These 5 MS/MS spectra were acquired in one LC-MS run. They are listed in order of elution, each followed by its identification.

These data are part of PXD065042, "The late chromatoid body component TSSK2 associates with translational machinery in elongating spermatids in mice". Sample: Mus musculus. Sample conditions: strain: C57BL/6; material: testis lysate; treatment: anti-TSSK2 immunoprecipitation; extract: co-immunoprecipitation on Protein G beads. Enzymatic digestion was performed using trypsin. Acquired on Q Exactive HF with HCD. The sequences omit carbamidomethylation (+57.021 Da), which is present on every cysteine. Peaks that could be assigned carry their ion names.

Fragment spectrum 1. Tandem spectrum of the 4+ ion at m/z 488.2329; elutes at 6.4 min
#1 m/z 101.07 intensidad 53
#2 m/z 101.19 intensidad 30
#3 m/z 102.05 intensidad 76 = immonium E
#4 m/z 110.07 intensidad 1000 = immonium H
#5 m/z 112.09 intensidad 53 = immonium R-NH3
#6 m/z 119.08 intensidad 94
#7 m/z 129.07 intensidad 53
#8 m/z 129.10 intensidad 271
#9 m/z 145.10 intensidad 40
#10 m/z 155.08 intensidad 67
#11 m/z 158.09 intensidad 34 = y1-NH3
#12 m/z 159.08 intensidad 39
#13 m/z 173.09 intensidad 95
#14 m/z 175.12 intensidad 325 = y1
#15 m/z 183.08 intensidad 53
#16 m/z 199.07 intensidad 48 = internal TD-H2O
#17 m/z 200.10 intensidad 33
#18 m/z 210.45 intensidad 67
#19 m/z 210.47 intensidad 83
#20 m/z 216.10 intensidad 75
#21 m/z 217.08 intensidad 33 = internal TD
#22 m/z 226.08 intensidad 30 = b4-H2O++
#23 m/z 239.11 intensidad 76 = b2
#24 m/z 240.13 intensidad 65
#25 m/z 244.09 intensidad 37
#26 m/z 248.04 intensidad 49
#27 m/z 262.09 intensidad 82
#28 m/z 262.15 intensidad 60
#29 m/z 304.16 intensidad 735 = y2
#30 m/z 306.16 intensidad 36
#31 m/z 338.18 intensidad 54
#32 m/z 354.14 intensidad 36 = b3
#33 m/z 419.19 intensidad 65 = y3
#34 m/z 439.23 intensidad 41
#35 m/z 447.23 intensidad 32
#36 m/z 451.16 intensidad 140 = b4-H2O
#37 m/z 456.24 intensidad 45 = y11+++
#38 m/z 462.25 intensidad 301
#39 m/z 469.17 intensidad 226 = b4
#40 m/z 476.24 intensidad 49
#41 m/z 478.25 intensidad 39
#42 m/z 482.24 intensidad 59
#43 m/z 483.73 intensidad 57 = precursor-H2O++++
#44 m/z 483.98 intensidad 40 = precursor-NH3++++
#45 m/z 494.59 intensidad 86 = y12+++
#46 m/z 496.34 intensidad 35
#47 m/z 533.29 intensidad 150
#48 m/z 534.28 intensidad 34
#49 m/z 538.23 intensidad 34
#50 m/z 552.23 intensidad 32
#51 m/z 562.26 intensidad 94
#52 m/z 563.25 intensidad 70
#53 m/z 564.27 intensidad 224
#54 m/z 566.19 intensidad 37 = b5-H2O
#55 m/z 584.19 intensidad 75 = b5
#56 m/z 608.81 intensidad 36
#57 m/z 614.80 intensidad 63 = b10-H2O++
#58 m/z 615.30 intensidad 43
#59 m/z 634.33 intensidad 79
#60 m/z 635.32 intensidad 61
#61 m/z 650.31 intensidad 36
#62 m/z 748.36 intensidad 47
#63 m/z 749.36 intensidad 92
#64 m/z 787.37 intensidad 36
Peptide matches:
#1 HTDDDRPPRRGLDDER - strong, 90%
Elemental formula: C77H124N30O30 | Theoretical neutral mass: 1948.9100 Da | Backbone bonds with an ion: 7 of 15 | From protein: Eukaryotic translation initiation factor 3 subunit A (Eif3a, P23116)

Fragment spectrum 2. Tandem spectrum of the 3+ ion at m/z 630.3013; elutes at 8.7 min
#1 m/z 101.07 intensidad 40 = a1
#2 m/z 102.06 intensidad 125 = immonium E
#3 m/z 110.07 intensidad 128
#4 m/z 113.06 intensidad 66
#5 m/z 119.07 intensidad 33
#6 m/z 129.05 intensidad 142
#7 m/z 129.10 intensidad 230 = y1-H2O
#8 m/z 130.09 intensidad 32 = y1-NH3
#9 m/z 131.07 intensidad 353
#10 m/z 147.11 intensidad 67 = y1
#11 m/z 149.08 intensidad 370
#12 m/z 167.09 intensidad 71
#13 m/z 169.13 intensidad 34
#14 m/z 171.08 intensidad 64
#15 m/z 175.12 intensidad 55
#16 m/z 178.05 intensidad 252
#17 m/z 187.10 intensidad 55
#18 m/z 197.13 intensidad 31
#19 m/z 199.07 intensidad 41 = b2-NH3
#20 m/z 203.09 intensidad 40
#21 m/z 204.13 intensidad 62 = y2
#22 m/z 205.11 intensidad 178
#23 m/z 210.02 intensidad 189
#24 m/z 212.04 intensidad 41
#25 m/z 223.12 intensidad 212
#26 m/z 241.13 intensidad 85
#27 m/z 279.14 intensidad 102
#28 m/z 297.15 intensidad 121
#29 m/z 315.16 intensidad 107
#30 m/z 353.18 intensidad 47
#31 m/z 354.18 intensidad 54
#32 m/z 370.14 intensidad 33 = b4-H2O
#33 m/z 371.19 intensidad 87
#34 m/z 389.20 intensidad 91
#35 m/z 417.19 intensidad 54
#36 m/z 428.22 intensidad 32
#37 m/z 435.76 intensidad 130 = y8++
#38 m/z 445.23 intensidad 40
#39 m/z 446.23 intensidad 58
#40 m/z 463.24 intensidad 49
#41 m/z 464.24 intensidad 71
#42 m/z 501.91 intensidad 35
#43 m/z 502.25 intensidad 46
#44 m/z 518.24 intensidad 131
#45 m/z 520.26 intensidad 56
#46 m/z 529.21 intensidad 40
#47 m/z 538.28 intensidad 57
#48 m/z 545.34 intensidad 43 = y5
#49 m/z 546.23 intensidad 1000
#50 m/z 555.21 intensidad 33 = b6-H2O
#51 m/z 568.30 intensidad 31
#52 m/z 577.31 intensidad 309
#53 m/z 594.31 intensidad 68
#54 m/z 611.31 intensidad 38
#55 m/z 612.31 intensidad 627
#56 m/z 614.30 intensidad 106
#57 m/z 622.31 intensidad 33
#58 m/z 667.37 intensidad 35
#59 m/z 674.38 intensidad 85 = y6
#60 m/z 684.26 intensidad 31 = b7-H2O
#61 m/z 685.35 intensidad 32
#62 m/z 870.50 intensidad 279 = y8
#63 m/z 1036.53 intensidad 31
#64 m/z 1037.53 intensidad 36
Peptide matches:
#1 QSGDGQESTEPVENKVGK - strong, 90%
Elemental formula: C76H125N23O33 | Theoretical neutral mass: 1887.8810 Da | Backbone bonds with an ion: 5 of 17 | From protein: Protein CASC3 (Casc3, Q8K3W3)

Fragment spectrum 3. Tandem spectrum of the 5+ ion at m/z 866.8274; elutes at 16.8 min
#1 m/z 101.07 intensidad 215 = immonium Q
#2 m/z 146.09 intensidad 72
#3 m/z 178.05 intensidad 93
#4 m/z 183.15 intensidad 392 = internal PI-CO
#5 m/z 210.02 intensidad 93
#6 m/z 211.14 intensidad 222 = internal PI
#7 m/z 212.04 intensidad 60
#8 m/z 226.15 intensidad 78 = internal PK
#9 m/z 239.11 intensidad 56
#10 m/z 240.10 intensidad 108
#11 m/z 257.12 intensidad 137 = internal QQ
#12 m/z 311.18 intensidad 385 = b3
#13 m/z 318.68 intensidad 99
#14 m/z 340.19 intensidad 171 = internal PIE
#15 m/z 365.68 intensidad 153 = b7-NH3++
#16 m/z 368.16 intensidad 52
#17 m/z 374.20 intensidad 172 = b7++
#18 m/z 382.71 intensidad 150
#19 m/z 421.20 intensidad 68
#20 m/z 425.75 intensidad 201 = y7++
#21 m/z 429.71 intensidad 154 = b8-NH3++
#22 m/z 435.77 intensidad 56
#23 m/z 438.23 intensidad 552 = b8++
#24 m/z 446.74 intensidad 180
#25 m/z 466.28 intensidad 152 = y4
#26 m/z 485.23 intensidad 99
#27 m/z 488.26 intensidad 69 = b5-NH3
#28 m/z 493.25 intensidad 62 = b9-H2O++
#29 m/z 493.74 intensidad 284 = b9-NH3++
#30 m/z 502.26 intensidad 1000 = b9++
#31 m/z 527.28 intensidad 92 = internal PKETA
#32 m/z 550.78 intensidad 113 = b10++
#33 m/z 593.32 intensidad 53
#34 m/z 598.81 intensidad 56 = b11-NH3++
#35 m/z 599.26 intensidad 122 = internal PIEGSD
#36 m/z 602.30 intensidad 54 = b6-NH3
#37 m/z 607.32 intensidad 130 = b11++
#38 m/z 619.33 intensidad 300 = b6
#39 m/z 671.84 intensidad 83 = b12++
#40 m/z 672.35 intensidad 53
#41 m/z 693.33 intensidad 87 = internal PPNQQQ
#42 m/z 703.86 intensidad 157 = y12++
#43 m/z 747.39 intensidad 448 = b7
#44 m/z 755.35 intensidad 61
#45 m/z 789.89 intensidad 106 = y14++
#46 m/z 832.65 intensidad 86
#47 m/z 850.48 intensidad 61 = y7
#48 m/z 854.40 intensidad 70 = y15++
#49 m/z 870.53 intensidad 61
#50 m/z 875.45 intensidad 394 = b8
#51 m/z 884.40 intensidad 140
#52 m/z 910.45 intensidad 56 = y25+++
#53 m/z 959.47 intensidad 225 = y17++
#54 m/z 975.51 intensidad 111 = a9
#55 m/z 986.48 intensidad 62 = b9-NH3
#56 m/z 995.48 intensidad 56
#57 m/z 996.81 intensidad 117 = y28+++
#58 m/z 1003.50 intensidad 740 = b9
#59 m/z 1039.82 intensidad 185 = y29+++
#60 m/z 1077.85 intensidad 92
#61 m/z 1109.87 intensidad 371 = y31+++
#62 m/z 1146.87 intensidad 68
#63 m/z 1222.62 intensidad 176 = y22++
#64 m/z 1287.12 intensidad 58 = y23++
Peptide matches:
#1 GPRPPNQQQPIEGSDGVEPKETAPLEGDQQQGDERVPPPR - strong, 90%
Elemental formula: C182H289N57O66 | Theoretical neutral mass: 4329.1010 Da | Backbone bonds with an ion: 17 of 39 | From protein: Y-box-binding protein 2 (Ybx2, Q9Z2C8)

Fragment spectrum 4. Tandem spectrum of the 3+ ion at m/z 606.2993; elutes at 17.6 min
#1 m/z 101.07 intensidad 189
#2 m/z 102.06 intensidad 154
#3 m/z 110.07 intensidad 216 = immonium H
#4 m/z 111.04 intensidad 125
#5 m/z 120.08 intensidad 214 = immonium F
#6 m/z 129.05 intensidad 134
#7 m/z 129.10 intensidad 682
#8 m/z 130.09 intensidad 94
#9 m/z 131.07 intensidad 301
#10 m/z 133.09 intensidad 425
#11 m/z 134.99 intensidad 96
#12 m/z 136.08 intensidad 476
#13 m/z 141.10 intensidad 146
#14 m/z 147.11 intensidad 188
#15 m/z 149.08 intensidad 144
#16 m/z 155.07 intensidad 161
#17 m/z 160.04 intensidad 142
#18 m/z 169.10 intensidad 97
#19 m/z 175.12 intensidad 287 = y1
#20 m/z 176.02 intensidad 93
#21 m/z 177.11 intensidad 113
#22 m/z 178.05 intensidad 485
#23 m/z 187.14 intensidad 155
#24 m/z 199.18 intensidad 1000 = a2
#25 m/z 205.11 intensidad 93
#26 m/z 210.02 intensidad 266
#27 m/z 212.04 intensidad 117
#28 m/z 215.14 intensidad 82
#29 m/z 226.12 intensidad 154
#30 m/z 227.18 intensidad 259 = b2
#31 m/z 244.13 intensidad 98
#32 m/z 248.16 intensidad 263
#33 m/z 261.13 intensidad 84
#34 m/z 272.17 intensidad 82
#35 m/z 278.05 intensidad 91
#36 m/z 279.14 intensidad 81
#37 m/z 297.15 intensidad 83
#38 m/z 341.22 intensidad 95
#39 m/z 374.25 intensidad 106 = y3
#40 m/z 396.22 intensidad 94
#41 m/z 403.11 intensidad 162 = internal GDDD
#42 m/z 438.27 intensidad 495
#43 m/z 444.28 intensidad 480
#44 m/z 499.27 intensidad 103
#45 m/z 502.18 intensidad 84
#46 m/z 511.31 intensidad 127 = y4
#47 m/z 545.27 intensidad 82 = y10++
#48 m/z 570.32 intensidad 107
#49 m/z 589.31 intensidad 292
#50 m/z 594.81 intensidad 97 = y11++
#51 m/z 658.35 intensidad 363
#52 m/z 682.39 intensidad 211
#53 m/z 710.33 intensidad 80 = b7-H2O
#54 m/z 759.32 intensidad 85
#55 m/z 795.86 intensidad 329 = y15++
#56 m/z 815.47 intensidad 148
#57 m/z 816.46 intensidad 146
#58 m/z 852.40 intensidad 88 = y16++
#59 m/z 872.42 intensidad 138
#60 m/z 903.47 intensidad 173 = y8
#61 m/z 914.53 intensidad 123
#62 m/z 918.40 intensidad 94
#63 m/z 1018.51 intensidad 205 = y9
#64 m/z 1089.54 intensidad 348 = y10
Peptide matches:
#1 LLGDDDVADSSAFHAKR - very strong, 99%
Elemental formula: C77H121N23O28 | Theoretical neutral mass: 1815.8751 Da | Backbone bonds with an ion: 9 of 16 | From protein: WD repeat-containing protein 62 (Wdr62, Q3U3T8)

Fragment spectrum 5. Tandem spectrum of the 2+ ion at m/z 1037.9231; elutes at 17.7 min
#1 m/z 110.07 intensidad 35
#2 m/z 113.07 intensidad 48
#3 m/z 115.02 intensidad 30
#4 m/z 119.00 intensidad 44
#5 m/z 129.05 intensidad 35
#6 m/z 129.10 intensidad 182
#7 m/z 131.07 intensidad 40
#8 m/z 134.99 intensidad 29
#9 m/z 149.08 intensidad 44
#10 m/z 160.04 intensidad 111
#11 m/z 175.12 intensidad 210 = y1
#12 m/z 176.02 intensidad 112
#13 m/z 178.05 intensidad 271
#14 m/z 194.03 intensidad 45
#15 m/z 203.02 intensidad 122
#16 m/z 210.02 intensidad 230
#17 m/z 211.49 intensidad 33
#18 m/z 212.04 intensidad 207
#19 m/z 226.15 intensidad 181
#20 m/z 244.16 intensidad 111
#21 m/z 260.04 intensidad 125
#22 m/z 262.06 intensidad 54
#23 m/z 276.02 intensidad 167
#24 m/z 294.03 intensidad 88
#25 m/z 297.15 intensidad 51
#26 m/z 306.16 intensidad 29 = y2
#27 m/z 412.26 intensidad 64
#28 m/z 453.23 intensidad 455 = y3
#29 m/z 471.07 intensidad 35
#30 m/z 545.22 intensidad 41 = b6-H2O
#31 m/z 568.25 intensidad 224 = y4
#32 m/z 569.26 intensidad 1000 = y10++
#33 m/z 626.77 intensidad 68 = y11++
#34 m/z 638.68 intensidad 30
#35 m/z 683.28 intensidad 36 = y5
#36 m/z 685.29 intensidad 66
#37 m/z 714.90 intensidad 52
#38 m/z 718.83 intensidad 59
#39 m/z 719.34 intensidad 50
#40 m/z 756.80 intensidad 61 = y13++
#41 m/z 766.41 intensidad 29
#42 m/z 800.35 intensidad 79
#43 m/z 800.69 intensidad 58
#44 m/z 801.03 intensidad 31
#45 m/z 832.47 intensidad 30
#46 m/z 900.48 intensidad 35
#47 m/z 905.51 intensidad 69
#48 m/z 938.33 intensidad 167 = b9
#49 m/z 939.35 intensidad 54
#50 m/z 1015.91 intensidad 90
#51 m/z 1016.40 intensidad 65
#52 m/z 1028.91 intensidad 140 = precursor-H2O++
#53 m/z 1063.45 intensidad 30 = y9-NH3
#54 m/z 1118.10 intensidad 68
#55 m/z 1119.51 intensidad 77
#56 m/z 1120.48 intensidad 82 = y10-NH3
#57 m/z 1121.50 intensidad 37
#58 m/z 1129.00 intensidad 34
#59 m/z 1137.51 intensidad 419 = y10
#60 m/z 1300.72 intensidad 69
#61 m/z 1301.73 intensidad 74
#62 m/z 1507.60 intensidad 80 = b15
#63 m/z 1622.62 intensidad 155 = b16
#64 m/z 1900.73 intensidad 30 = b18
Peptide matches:
#1 TSASSEMEDGPSGRDDFMR - strong, 90%
Elemental formula: C81H127N25O35S2 | Theoretical neutral mass: 2073.8368 Da | Backbone bonds with an ion: 8 of 18 | From protein: RNA helicase (Ddx4, Q3V086)